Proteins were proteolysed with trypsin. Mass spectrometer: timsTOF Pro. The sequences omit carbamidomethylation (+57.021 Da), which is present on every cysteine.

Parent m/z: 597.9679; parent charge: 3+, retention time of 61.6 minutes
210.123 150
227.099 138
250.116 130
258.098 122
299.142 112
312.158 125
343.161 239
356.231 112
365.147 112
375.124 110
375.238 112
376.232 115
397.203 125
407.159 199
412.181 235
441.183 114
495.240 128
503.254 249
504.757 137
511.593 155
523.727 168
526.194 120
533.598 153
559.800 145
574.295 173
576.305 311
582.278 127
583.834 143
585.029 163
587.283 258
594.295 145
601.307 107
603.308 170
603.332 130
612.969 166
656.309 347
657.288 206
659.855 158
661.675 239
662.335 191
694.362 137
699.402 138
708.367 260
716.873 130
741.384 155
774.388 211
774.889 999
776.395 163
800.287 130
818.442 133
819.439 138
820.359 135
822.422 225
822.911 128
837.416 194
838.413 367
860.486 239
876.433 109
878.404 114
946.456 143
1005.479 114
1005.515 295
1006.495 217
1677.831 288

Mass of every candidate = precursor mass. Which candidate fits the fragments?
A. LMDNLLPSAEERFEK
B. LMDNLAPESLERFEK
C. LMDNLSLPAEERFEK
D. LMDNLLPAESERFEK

Pick C, LMDNLSLPAEERFEK. The b and y ion matches total 7 for A, 6 for B, 10 for C and 6 for D.

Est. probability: 99%
Fragment annotation: 656.309 = b_6-H2O+; 1005.515 = y_8+; 708.367 = y_5+; 587.283 = b_5+; 503.254 = y_8++; 343.161 = internal DNL; 774.388 = y_13++; 657.288 = b_6-NH3+; 837.416 = y_6+; 603.308 = y_10++; 659.855 = y_11++; 559.800 = y_9++; 594.295 = y_10-H2O++; 716.873 = y_12++